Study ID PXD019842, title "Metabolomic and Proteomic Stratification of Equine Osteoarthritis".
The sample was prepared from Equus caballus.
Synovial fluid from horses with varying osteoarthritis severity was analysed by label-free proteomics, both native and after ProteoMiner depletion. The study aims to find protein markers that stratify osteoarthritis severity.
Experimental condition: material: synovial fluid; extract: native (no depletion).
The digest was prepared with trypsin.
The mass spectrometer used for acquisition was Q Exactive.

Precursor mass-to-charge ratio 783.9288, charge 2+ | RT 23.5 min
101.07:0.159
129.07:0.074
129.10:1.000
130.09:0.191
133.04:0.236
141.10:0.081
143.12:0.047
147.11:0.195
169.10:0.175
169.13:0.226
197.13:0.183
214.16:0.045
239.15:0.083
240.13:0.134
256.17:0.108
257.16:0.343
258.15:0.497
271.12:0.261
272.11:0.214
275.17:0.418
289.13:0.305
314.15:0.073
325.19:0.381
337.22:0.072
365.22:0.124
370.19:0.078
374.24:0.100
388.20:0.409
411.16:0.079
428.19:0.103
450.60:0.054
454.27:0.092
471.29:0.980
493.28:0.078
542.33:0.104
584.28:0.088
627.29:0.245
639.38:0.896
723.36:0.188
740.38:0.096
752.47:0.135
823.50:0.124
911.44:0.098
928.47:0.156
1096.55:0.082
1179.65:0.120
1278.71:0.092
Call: C(+57.02)KVNNQALPAPVQK
Posterior probability: 99%
Runners-up: nothing close
Molecular formula: C67H115N21O20S
Explained intensity: 87%
Backbone bonds with an ion: 10 of 13
Measured neutral mass: 1565.843 Da
Fragment ions:
101.07:0.159 (immonium Q)
129.07:0.074 (n/a)
129.10:1.000 (y1-H2O)
130.09:0.191 (y1-NH3)
133.04:0.236 (a1)
141.10:0.081 (internal-PA-CO)
143.12:0.047 (n/a)
147.11:0.195 (y1)
169.10:0.175 (internal-PA)
169.13:0.226 (internal-PV-CO)
197.13:0.183 (internal-PV)
214.16:0.045 (n/a)
239.15:0.083 (n/a)
240.13:0.134 (n/a)
256.17:0.108 (n/a)
257.16:0.343 (y2-H2O)
258.15:0.497 (y2-NH3)
271.12:0.261 (b2-H2O)
272.11:0.214 (b2-NH3)
275.17:0.418 (y2)
289.13:0.305 (b2)
314.15:0.073 (internal-NQA)
325.19:0.381 (internal-PVQ)
337.22:0.072 (n/a)
365.22:0.124 (internal-PAPV)
370.19:0.078 (b3-H2O)
374.24:0.100 (y3)
388.20:0.409 (b3)
411.16:0.079 (n/a)
428.19:0.103 (internal-NNQA)
450.60:0.054 (n/a)
454.27:0.092 (y4-NH3)
471.29:0.980 (y4)
493.28:0.078 (internal-PAPVQ)
542.33:0.104 (y5)
584.28:0.088 (n/a)
627.29:0.245 (n/a)
639.38:0.896 (y6)
723.36:0.188 (n/a)
740.38:0.096 (n/a)
752.47:0.135 (y7)
823.50:0.124 (y8)
911.44:0.098 (b8-NH3)
928.47:0.156 (b8)
1096.55:0.082 (b10)
1179.65:0.120 (y11)
1278.71:0.092 (y12)